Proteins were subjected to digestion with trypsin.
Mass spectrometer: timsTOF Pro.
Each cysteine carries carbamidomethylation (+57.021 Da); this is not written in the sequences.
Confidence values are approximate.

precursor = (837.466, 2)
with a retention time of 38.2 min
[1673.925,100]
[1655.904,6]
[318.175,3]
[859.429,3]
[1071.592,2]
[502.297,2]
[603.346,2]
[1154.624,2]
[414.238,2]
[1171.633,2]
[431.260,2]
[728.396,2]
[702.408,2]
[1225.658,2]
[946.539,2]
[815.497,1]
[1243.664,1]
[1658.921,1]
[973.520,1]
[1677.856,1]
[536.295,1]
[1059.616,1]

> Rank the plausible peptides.
KGVENSLMLVTALNGK [99%]

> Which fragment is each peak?
318.18,y3
414.24,b4
431.26,y4
502.30,y5
536.30,b10²⁺
603.35,y6
702.41,y7
728.40,b7
815.50,y8
859.43,b8
946.54,y9
1059.62,y10
1071.59,b10
1154.62,b11-H2O
1225.66,b12-H2O
1243.66,b12
1673.93,p

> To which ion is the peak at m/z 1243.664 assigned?
For m/z 1243.664, the assignment is b12: the first 12 residues (KGVENSLMLVTA), charge 1+.